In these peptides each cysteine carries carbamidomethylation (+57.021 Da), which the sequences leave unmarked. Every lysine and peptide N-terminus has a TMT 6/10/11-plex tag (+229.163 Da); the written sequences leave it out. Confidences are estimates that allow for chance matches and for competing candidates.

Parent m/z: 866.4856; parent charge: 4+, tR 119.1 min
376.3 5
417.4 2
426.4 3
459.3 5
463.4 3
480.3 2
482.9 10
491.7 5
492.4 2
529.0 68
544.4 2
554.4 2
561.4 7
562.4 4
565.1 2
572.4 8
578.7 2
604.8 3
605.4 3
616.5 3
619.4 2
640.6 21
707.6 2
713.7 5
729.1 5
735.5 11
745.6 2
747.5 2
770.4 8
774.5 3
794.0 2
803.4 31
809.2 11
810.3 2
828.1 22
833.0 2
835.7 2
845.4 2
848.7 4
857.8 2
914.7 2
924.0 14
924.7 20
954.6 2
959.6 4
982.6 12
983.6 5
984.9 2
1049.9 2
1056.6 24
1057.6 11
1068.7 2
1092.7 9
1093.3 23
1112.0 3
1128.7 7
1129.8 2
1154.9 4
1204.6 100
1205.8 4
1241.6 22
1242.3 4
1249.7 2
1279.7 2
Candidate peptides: {"SHSGPSSLPEAPLKPPGPLVPPDQQDK": 0.99}
Calculated monoisotopic mass: 3461.9127 Da
Precursor mass error: +0.2 ppm
Explained intensity: 67%
Cleavages seen: 7 of 26
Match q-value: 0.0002
From protein: Golgin subfamily A member 3 (GOLGA3, Q08378)
Position in protein: 16-42
Protein's organism: Homo sapiens
Measured neutral mass: 3461.913 Da
Matched peaks: 376.3 y1+ | 426.4 a2+ | 482.9 b8-H2O++ | 529.0 y7++ | 640.6 b11++ | 803.4 b20+++ | 809.2 y13++ | 828.1 y19+++ | 924.0 b14++ or y22+++ | 954.6 a8+ | 959.6 y6+ | 982.6 b8+ | 983.6 b8+ M+1 | 1056.6 y7+ | 1057.6 y7+ M+1 | 1092.7 y16++ | 1154.9 b19++ | 1204.6 b20++ | 1241.6 y19++

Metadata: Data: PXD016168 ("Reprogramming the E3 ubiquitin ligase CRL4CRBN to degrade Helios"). Material from Homo sapiens was analysed. Experimental condition: run type: fraction series; strain: Jurkat; material: cells; health: T-cell acute lymphoblastic leukemia cell line; time: 4 hours; tmt channels: vehicle (DMSO) x3, ALV1 1 µM, ALV2 1 µM; fraction: 15. The digesting enzyme was trypsin. Acquired on Orbitrap Fusion Lumos with CID. Fragment m/z values are accurate only to about 0.5.